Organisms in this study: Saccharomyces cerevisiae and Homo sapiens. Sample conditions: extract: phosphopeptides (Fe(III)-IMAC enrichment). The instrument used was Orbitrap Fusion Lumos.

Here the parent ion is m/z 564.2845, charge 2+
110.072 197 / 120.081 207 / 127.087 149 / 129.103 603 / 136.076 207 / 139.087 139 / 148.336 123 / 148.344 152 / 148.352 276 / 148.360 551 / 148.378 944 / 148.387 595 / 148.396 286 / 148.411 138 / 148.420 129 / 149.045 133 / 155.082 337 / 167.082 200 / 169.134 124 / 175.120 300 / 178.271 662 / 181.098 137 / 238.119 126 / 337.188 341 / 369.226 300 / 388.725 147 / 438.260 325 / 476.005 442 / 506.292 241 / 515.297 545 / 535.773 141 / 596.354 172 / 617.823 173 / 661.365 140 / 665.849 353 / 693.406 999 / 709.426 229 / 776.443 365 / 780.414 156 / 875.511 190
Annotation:
175.120 → y1 +R
369.226 → y3 +PP
596.354 → y6 +GGL
693.406 → y7 +P
535.773 → y10^2+ +PVT(+79.97)
155.082 → b2 +GP
776.443 → y8-H3PO4
388.725 → y8-H3PO4^2+
875.511 → y9-H3PO4
438.260 → y9-H3PO4^2+
337.188 → b4-H3PO4
661.365 → b8-H3PO4
127.087 → a2
515.297 → prec-H3PO4^2+
Match: GPVT(+79.97)PGGLPPR (prob. 99%)
Mods: phosphorylation on T4 | Formula: C47H79N14O16P | Calculated mass: 1126.5536 Da | Mass error: +0.7 ppm | Explained intensity: 37% | Cleavages seen: 6 of 10 | Measured neutral mass: 1126.554 Da | Residues whose order the peaks leave open: V3-T4, G6-L8